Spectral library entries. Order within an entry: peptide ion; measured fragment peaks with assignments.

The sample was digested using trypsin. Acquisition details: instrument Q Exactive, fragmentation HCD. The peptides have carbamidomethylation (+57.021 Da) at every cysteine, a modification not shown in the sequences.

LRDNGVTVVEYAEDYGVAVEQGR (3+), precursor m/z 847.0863
<pre>
- Mz:1547.707 abundance:11
- Mz:1482.723 abundance:8
- Mz:1481.721 abundance:7
- Mz:1456.643 abundance:8
- Mz:1384.649 abundance:6
- Mz:1317.674 abundance:6 id:b(12)
- Mz:1294.595 abundance:13
- Mz:1293.608 abundance:19 id:y(12)
- Mz:1246.625 abundance:9 id:b(11)
- Mz:1222.566 abundance:32 id:y(11)
- Mz:1188.546 abundance:8
- Mz:1107.545 abundance:18
- Mz:1083.576 abundance:55 id:b(10)
- Mz:1075.461 abundance:13
- Mz:1057.506 abundance:20
- Mz:1055.582 abundance:8 id:a(10)
- Mz:992.515 abundance:35
- Mz:954.537 abundance:37 id:b(9)
- Mz:928.406 abundance:8
- Mz:926.531 abundance:10
- Mz:894.436 abundance:13
- Mz:876.416 abundance:5
- Mz:855.468 abundance:43 id:b(8)
- Mz:829.452 abundance:85
- Mz:828.457 abundance:6
- Mz:827.470 abundance:10 id:a(8)
- Mz:811.442 abundance:5
- Mz:772.427 abundance:22
- Mz:765.333 abundance:9
- Mz:756.393 abundance:15 id:b(7)
- Mz:741.367 abundance:26
- Mz:738.391 abundance:16 id:b(7)-H2O
- Mz:673.360 abundance:93
- Mz:655.358 abundance:16 id:b(6)
- Mz:602.324 abundance:36
- Mz:542.292 abundance:8 id:b(10)++
- Mz:489.242 abundance:47 id:y(4)
- Mz:477.771 abundance:9 id:b(9)++
- Mz:465.161 abundance:12 id:internal EDYG
- Mz:438.719 abundance:5
- Mz:428.236 abundance:7 id:b(8)++
- Mz:419.233 abundance:9 id:b(8)-H2O++
- Mz:412.204 abundance:6
- Mz:407.265 abundance:8
- Mz:403.200 abundance:10
- Mz:392.182 abundance:6 id:internal VEY
- Mz:369.695 abundance:6 id:b(7)-H2O++
- Mz:360.198 abundance:33 id:y(3)
- Mz:350.133 abundance:7
- Mz:302.099 abundance:7
- Mz:294.181 abundance:11
- Mz:290.145 abundance:16
- Mz:265.118 abundance:5
- Mz:235.106 abundance:7 id:internal YA
- Mz:232.141 abundance:17 id:y(2)
- Mz:229.117 abundance:15 id:internal VE
- Mz:207.112 abundance:8 id:internal YA-CO
- Mz:201.123 abundance:12 id:internal VT
- Mz:175.118 abundance:18 id:y(1)
- Mz:136.076 abundance:100 id:Imm-Y
- Mz:129.102 abundance:15
- Mz:120.081 abundance:9
- Mz:119.049 abundance:6
- Mz:110.071 abundance:11
</pre>
Estimated probability: 0.98

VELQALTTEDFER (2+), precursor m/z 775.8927
<pre>
- Mz:1322.645 abundance:15 id:y(11)
- Mz:1209.571 abundance:24 id:y(10)
- Mz:1192.546 abundance:15 id:y(10)-NH3
- Mz:1191.555 abundance:5 id:y(10)-H2O
- Mz:1081.512 abundance:83 id:y(9)
- Mz:1064.490 abundance:5 id:y(9)-NH3
- Mz:1063.499 abundance:4 id:y(9)-H2O
- Mz:1026.499 abundance:5
- Mz:1010.476 abundance:67 id:y(8)
- Mz:992.475 abundance:6
- Mz:991.510 abundance:5
- Mz:906.469 abundance:7
- Mz:897.392 abundance:84 id:y(7)
- Mz:879.415 abundance:5
- Mz:878.441 abundance:11
- Mz:796.345 abundance:34 id:y(6)
- Mz:779.376 abundance:8
- Mz:778.428 abundance:11
- Mz:735.370 abundance:7
- Mz:695.297 abundance:10 id:y(5)
- Mz:664.339 abundance:8
- Mz:631.354 abundance:12
- Mz:596.285 abundance:11 id:y(10)-H2O++
- Mz:566.253 abundance:16 id:y(4)
- Mz:551.259 abundance:5
- Mz:545.758 abundance:4
- Mz:541.298 abundance:9 id:b(5)
- Mz:518.267 abundance:12
- Mz:496.274 abundance:4
- Mz:470.260 abundance:5 id:b(4)
- Mz:451.229 abundance:32 id:y(3)
- Mz:442.225 abundance:9 id:internal ELQA
- Mz:428.212 abundance:4
- Mz:424.217 abundance:6
- Mz:413.237 abundance:5
- Mz:379.198 abundance:4
- Mz:371.191 abundance:7 id:internal ELQ
- Mz:359.227 abundance:6
- Mz:356.192 abundance:7
- Mz:353.180 abundance:12 id:internal ELQ-H2O
- Mz:342.201 abundance:16 id:b(3)
- Mz:313.186 abundance:22 id:internal LQA
- Mz:296.159 abundance:4
- Mz:268.165 abundance:5
- Mz:249.123 abundance:4
- Mz:243.109 abundance:12
- Mz:242.149 abundance:38 id:internal LQ
- Mz:233.163 abundance:6
- Mz:229.118 abundance:100 id:b(2)
- Mz:226.081 abundance:6
- Mz:225.123 abundance:14
- Mz:221.128 abundance:5
- Mz:215.139 abundance:7 id:internal LT
- Mz:201.123 abundance:40 id:a(2)
- Mz:200.103 abundance:8 id:internal QA
- Mz:199.144 abundance:4
- Mz:197.128 abundance:5 id:internal LT-H2O
- Mz:185.164 abundance:5
- Mz:185.128 abundance:5 id:internal AL
- Mz:175.119 abundance:32 id:y(1)
- Mz:131.118 abundance:12
- Mz:129.102 abundance:5
- Mz:120.081 abundance:9 id:Imm-F
- Mz:110.071 abundance:9
</pre>
Estimated probability: 0.99

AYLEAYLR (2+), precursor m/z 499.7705
<pre>
- Mz:927.488 abundance:3 id:y(7)
- Mz:772.454 abundance:2
- Mz:764.428 abundance:67 id:y(6)
- Mz:758.448 abundance:6
- Mz:747.401 abundance:2 id:y(6)-NH3
- Mz:699.353 abundance:2
- Mz:651.344 abundance:58 id:y(5)
- Mz:634.326 abundance:3
- Mz:633.333 abundance:8 id:y(5)-H2O
- Mz:617.818 abundance:2
- Mz:602.359 abundance:11
- Mz:522.302 abundance:46 id:y(4)
- Mz:482.316 abundance:20
- Mz:481.328 abundance:2
- Mz:477.233 abundance:3 id:b(4)
- Mz:472.288 abundance:2
- Mz:465.289 abundance:2
- Mz:451.266 abundance:9 id:y(3)
- Mz:449.239 abundance:3 id:a(4)
- Mz:439.312 abundance:2
- Mz:434.237 abundance:4 id:y(3)-NH3
- Mz:364.149 abundance:3 id:internal EAY
- Mz:348.191 abundance:4 id:b(3)
- Mz:325.230 abundance:4
- Mz:324.227 abundance:2
- Mz:314.170 abundance:5 id:internal LEA
- Mz:290.144 abundance:2
- Mz:288.202 abundance:4 id:y(2)
- Mz:277.153 abundance:3 id:internal YL
- Mz:271.176 abundance:13 id:y(2)-NH3
- Mz:249.159 abundance:9 id:internal YL-CO
- Mz:244.132 abundance:2
- Mz:243.133 abundance:12 id:internal LE
- Mz:235.107 abundance:39 id:b(2)
- Mz:228.173 abundance:3
- Mz:227.176 abundance:3
- Mz:225.123 abundance:4 id:internal LE-H2O
- Mz:215.139 abundance:13 id:internal LE-CO
- Mz:211.143 abundance:10
- Mz:207.112 abundance:96 id:a(2)
- Mz:201.087 abundance:3 id:internal EA
- Mz:199.180 abundance:3
- Mz:197.127 abundance:3
- Mz:185.092 abundance:2
- Mz:183.149 abundance:6
- Mz:182.129 abundance:2
- Mz:175.119 abundance:42 id:y(1)
- Mz:174.184 abundance:2
- Mz:173.128 abundance:6
- Mz:159.092 abundance:2
- Mz:158.092 abundance:5 id:y(1)-NH3
- Mz:157.133 abundance:2
- Mz:157.097 abundance:3
- Mz:147.112 abundance:4
- Mz:136.075 abundance:100 id:Imm-Y
- Mz:130.086 abundance:3
- Mz:129.102 abundance:8
- Mz:129.066 abundance:2
- Mz:120.081 abundance:9
- Mz:119.049 abundance:3
- Mz:116.071 abundance:2
- Mz:115.087 abundance:2
- Mz:112.087 abundance:3 id:Imm-R-NH3
- Mz:110.071 abundance:5
</pre>
Estimated probability: 0.99